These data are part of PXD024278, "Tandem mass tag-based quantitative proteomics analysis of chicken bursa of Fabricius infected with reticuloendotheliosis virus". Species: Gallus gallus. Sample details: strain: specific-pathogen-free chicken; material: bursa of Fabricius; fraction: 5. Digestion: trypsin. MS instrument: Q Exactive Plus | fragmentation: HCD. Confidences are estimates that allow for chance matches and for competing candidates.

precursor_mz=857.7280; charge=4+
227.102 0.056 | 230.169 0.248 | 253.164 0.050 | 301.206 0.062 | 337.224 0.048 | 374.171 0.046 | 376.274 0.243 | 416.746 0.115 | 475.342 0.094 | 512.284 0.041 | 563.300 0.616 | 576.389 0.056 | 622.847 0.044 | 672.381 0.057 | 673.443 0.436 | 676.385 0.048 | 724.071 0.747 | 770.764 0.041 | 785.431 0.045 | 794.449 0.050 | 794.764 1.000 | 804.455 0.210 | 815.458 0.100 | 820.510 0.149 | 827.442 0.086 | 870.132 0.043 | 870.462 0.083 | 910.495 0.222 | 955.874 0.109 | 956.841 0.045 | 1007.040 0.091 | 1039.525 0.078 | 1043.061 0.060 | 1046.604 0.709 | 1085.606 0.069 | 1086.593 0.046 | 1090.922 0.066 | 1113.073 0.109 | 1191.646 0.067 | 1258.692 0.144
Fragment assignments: 376.274 = y1 +K[TMT6plex], 475.342 = y2 +V, 576.389 = y3 +T, 673.443 = y4 +P, 337.224 = y4²⁺, 820.510 = y5 +F, 1046.604 = y7 +PE, 1258.692 = y9 +PD, 1043.061 = y14²⁺, 301.206 = b1 +[TMT6plex]-A, 563.300 = b3 +FD, 676.385 = b4 +L, 416.746 = b5²⁺ +R, 622.847 = b9²⁺, 672.381 = b10²⁺ +V, 785.431 = b12²⁺ +PE, 1085.606 = b15²⁺ +QK[TMT6plex]D, 724.071 = b15³⁺, 1191.646 = b17²⁺ +PD, 794.764 = b17³⁺, 870.132 = b19³⁺ +PE, 815.458 = b5-NH3, 227.102 = int(PE), 374.171 = int(PEF), 512.284 = int(PPFAV), 827.442 = int(PEQK[TMT6plex]D), 230.169 = intact tag, 870.462 = b19³⁺+i
Call: [TMT6plex]-AFDLRPPFAVPEQK[TMT6plex]DPDPEFPTVK[TMT6plex]
Confidence in the match: near certain
Mods: a TMT 6/10/11-plex tag on the N-terminus, a TMT 6/10/11-plex tag on K14 and a TMT 6/10/11-plex tag on K24
Formula: C152[13C]12H250N33[15N]3O43
Monoisotopic mass: 3426.8796 Da
Share of listed intensity explained: 83%
Bond coverage: 14 of 23
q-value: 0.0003
Precursor neutral mass: 3426.883 Da